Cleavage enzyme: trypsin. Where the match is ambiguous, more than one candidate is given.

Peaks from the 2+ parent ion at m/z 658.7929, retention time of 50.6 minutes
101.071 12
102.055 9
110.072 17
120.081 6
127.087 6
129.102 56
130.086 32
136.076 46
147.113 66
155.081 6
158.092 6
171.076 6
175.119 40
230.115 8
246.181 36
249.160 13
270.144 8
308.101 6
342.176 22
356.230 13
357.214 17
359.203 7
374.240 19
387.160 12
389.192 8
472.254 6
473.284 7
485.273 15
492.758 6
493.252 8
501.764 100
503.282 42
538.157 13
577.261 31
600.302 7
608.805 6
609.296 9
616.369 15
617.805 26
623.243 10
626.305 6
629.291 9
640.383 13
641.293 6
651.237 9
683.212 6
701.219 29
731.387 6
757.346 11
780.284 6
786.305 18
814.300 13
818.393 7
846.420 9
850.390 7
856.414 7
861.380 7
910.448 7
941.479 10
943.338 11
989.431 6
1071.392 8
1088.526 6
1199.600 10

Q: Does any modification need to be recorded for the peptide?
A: Yes, as follows: trioxidation on C2.

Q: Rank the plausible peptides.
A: YC[+47.9847]RDDIEQVK
Assignment confidence: good

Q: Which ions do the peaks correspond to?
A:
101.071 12 Q immonium
102.055 9 E immonium
110.072 17 none
120.081 6 none
127.087 6 none
129.102 56 y_1-H2O
130.086 32 y_1-NH3
136.076 46 Y immonium
147.113 66 y_1
155.081 6 none
158.092 6 none
171.076 6 none
175.119 40 none
230.115 8 none
246.181 36 y_2
249.160 13 none
270.144 8 none
308.101 6 internal C[+47.9847]R
342.176 22 none
356.230 13 y_3-H2O
357.214 17 y_3-NH3
359.203 7 none
374.240 19 y_3
387.160 12 internal RDD
389.192 8 none
472.254 6 none
473.284 7 none
485.273 15 y_4-H2O
492.758 6 y_8-H2O²⁺
493.252 8 y_8-NH3²⁺
501.764 100 y_8²⁺
503.282 42 y_4
538.157 13 internal C[+47.9847]RDD
577.261 31 y_9²⁺
600.302 7 none
608.805 6 none
609.296 9 none
616.369 15 y_5
617.805 26 none
623.243 10 none
626.305 6 none
629.291 9 none
640.383 13 none
641.293 6 none
651.237 9 none
683.212 6 b_5-H2O
701.219 29 b_5
731.387 6 y_6
757.346 11 none
780.284 6 none
786.305 18 a_6
814.300 13 b_6
818.393 7 none
846.420 9 y_7
850.390 7 none
856.414 7 none
861.380 7 none
910.448 7 none
941.479 10 none
943.338 11 b_7
989.431 6 none
1071.392 8 none
1088.526 6 none
1199.600 10 none

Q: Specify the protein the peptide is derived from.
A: Integrin beta-3 (Itgb3, O54890), residues 659 to 668.

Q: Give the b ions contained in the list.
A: b5, b6 and b7.